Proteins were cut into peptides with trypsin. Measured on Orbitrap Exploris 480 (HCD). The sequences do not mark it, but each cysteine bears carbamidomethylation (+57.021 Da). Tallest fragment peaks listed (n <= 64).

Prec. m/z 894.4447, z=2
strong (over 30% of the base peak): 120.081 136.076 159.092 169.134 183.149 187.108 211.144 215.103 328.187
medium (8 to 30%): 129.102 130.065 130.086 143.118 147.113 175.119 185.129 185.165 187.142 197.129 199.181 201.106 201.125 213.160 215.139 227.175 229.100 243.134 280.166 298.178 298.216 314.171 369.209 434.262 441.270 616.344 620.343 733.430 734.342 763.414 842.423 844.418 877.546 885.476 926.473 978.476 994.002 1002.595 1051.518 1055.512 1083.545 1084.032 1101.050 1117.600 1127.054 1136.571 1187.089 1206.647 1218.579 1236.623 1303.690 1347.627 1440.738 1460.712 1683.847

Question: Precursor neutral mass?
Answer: 1786.875 Da = 2 × (m/z − 1.00728).

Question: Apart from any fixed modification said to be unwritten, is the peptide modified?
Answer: Negative.

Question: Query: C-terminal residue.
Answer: Lysine, i.e. K.

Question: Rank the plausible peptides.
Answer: DVLLEYEYFNNLQK, 0.99

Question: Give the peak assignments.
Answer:
mz,ion
120.081,imm(F)
129.102,y1-H2O
130.086,y1-NH3
136.076,imm(Y)
147.113,y1
187.108,a2
215.103,b2
328.187,b3
441.270,b4
616.344,y5
763.414,y6
844.418,b7-H2O
926.473,y7
1055.512,y8
1218.579,y9
1347.627,y10
1460.712,y11

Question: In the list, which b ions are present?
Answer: b2, b3 and b4.

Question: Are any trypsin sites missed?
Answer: None.

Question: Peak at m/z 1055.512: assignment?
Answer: The ion observed at m/z 1055.512 is y8. It represents the last 8 residues (EYFNNLQK), charge 1+.